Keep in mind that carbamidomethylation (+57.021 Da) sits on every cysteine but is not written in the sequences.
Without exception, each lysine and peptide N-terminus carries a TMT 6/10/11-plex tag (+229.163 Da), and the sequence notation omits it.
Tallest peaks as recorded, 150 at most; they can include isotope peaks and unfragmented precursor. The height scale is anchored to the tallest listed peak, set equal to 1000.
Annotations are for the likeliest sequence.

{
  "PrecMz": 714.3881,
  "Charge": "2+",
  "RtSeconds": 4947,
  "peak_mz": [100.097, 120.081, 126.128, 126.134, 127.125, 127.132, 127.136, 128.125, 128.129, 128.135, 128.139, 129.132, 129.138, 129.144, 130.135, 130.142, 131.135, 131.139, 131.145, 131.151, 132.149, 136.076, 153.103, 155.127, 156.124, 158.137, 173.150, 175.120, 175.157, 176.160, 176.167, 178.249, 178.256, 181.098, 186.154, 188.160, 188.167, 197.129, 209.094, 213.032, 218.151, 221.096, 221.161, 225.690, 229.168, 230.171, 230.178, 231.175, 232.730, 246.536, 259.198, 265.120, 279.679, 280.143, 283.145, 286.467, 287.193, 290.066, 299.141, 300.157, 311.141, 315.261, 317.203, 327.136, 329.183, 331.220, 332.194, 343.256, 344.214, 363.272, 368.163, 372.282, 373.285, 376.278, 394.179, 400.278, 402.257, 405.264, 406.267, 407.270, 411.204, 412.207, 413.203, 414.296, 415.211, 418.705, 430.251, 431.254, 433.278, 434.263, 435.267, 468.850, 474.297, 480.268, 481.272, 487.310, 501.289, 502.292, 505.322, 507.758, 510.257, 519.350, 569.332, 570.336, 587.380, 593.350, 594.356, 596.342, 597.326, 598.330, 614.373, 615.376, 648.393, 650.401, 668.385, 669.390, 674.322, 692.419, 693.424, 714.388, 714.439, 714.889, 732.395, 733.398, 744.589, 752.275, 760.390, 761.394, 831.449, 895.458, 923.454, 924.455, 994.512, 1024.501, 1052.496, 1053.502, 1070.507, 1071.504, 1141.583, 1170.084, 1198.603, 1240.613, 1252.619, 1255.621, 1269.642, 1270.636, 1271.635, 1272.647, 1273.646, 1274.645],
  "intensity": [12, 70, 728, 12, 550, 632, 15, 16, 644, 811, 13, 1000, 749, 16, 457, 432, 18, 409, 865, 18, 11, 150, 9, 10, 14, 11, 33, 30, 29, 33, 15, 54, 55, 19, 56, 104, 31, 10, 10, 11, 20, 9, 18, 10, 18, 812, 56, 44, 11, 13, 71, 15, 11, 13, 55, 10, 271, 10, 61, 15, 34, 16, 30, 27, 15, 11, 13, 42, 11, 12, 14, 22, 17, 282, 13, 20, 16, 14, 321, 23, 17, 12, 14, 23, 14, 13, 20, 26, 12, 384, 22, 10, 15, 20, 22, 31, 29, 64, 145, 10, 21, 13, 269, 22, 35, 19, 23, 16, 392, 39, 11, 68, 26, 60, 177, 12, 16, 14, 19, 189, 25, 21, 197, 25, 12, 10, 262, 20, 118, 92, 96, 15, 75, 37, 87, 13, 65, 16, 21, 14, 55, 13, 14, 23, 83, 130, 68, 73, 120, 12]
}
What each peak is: imm(F) 120.08, reporter ion 126.13, reporter ion 126.13, reporter ion 127.13, reporter ion 127.13, reporter ion 127.14, reporter ion 128.13, reporter ion 128.13, reporter ion 128.14, reporter ion 128.14, reporter ion 129.13, reporter ion 129.14, reporter ion 129.14, reporter ion 130.14, reporter ion 130.14, reporter ion 131.14, reporter ion 131.14, reporter ion 131.15, reporter ion 131.15, reporter ion isotope 132.15, imm(Y) 136.08, whole tag 230.17, whole tag isotope 231.18, a1 259.20, FY-CO internal 283.15, b1 287.19, YY-CO internal 299.14, FY internal 311.14, YY internal 327.14, y1 376.28, a2 406.27, a2 isotope 407.27, b2 434.26, b2 isotope 435.27, y2-H2O 487.31, y2 505.32, a3 569.33, a3 isotope 570.34, b3 597.33, b3 isotope 598.33, y3 668.39, y3 isotope 669.39, prec++ 714.39, prec++ isotope 714.89, a4 732.40, a4 isotope 733.40, b4 760.39, b4 isotope 761.39, y4 831.45, a5 895.46, b5 923.45, b5 isotope 924.46, y5 994.51, a6 1024.50, b6 1052.50, b6 isotope 1053.50, y6 1141.58
ID: GFYYYEK (0.99)
Modifications: only the fixed ones | Calculated monoisotopic mass: 1426.7538 Da | Error: +5.5 ppm | Share of listed intensity explained: 84% | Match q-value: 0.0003 | Species: Desulfitobacterium hafniense | Observed mass: 1426.762 Da | Termini: one end was not made by the enzyme

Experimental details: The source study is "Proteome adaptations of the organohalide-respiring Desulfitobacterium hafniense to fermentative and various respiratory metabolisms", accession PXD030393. Species: Desulfitobacterium hafniense DCB-2. Cell pellets sonicated, SDS-solubilised, FASP digestion with Lys-C/trypsin, TMT10plex labelling, pooled, OFF-Gel fractionation into 12 fractions; nano RP C18 LC on Orbitrap Fusion Lumos, top-speed DDA with HCD. Sample conditions: strain: DCB-2; material: cells; extract: OFF-Gel peptide fraction; fraction: 07. The sample was digested using trypsin. How were the spectra acquired? On Orbitrap Fusion Lumos, using HCD.